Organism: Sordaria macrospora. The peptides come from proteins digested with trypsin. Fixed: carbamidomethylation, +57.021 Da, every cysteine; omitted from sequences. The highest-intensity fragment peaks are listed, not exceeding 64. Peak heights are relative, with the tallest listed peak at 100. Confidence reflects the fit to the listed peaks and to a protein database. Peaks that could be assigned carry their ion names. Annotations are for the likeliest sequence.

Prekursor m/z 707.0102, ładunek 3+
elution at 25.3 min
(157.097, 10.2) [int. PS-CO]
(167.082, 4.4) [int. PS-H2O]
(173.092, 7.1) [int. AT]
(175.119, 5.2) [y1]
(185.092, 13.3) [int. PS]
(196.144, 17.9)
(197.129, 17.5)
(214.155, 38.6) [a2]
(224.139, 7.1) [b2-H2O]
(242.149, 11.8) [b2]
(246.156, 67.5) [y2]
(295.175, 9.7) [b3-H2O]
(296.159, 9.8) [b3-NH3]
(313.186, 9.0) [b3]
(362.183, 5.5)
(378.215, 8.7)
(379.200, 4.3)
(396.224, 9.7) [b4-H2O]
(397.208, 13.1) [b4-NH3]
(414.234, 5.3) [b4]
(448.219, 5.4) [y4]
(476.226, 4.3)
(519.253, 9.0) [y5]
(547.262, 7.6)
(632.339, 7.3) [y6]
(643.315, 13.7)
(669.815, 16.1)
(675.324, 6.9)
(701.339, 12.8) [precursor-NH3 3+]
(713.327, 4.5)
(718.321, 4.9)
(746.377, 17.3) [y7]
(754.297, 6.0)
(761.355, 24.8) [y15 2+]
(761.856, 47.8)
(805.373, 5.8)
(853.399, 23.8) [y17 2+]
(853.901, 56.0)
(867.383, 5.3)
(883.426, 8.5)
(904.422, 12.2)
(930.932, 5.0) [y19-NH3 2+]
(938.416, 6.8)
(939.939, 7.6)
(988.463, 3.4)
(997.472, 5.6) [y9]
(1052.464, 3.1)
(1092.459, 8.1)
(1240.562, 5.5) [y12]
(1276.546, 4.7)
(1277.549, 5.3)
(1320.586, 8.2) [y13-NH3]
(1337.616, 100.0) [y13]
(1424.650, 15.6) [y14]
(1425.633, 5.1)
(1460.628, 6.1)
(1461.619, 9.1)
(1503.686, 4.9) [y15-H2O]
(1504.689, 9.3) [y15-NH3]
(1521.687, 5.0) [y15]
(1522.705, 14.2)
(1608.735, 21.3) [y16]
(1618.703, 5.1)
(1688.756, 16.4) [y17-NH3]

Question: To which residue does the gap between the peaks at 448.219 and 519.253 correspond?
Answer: The two peaks differ by 71.034; this matches alanine (A), residue mass 71.037.

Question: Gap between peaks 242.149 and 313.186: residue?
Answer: Measured gap 71.037 versus residue mass 71.037: a match to alanine (A).

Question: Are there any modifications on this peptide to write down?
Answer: Modifications to report: none.

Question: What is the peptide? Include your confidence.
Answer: QIATPSPSPGGENHNLASDAR
Reliability: 0.99

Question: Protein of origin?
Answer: Uncharacterized protein (SMACR_07974, A0A8S8ZUF5), residues 753 to 773.

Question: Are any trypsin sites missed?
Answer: Zero.

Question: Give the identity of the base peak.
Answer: m/z 1337.616 = y13; the last 13 residues (PGGENHNLASDAR), charge 1+.

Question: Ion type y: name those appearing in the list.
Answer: y1, y2, y4, y5, y6, y7, y9, y12, y13, y14, y15, y16 and y17.